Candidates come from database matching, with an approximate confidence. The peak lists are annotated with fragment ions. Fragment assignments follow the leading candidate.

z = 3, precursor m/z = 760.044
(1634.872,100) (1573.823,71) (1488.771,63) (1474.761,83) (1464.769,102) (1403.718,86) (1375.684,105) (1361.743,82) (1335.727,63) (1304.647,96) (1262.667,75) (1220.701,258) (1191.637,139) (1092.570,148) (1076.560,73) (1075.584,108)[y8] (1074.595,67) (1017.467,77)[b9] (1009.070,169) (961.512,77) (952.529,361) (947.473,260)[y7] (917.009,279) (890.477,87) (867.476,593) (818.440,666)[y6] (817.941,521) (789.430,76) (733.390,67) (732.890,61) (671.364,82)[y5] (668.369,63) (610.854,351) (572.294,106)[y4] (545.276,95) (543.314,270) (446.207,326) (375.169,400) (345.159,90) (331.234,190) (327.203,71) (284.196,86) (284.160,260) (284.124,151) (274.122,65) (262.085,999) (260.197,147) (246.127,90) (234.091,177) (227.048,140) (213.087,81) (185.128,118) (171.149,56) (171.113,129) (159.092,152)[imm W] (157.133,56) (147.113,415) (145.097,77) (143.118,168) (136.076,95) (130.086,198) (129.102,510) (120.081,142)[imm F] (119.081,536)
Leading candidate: KSC(+57.02)GQVVEEWKEFVWNPR 90%
Mods: carbamidomethylation on C3 | Theoretical neutral mass: 2277.1001 Da | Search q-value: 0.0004 | From protein: Sodium/potassium-transporting ATPase subunit beta-2 (ATP1B2, Q28030) | Taxon: Bos taurus | Precursor neutral mass: 2277.110 Da | Order taken from the database: K1-E9, W15-R18

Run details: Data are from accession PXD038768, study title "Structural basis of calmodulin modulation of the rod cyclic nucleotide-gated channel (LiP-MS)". The biological source of the sample is Bos taurus. Sample details: material: rod outer segment membranes. Protease: trypsin. The mass spectrometer used was Orbitrap Exploris 480, with HCD as the fragmentation method.